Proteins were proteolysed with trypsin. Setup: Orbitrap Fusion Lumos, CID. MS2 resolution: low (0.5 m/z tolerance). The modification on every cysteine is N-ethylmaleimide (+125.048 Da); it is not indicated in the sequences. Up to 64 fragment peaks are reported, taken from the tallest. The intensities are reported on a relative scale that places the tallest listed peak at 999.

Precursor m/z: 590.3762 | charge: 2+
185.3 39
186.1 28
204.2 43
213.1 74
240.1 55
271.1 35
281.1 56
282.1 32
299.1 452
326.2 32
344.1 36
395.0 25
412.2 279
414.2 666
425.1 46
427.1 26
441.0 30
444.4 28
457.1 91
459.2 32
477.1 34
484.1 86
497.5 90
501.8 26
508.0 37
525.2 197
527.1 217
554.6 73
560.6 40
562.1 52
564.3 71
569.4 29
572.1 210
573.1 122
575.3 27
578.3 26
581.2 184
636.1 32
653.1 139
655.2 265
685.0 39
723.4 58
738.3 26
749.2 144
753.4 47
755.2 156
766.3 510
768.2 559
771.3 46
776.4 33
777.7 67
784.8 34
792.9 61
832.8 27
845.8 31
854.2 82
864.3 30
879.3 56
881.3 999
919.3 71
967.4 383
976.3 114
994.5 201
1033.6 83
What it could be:
1. VITNKPILPGK | probable
Formula: C55H98N14O14; Calculated monoisotopic mass: 1178.7387 Da; Mass error: -0.7 ppm; Bonds covered: 6 of 10; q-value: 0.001; Precursor neutral mass: 1178.738 Da
Labelled peaks:
mz,ion
213.1,b2
414.2,y4
484.1,y9 2+
527.1,y5
581.2,precursor-H2O 2+
636.1,b6-NH3
653.1,b6
738.3,a7
749.2,b7-NH3
766.3,b7
879.3,b8
967.4,y9
976.3,b9
1033.6,b10